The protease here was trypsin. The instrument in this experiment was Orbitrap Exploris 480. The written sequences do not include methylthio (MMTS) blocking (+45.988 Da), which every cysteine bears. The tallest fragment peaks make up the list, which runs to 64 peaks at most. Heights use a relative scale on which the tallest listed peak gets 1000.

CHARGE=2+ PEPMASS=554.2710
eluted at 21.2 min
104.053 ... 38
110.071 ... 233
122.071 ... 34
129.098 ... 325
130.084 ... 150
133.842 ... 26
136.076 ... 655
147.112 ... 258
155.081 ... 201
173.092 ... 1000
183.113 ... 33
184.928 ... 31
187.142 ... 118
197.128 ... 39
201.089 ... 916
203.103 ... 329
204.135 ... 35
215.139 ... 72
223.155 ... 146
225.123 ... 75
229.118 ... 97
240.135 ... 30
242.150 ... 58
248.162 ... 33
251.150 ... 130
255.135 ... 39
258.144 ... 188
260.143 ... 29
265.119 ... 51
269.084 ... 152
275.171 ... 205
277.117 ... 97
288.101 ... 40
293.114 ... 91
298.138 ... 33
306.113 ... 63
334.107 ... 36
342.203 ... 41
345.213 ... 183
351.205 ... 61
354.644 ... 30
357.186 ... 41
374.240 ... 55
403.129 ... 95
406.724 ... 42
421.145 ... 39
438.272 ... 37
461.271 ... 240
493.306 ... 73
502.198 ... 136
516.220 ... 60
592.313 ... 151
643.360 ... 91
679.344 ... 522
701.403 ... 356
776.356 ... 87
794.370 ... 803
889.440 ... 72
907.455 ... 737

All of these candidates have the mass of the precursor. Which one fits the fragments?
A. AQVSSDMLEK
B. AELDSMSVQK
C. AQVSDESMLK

The answer is B.

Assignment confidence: 99%
Assignments:
* 104.053 = imm. M
* 130.084 = y1-NH3
* 147.112 = y1
* 173.092 = a2
* 201.089 = b2
* 229.118 = LD internal
* 258.144 = y2-NH3
* 275.171 = y2
* 288.101 = SMS-H2O internal
* 306.113 = SMS internal
* 334.107 = DSM internal
* 374.240 = y3
* 461.271 = y4
* 592.313 = y5
* 679.344 = y6
* 776.356 = y7-H2O
* 794.370 = y7
* 889.440 = y8-H2O
* 907.455 = y8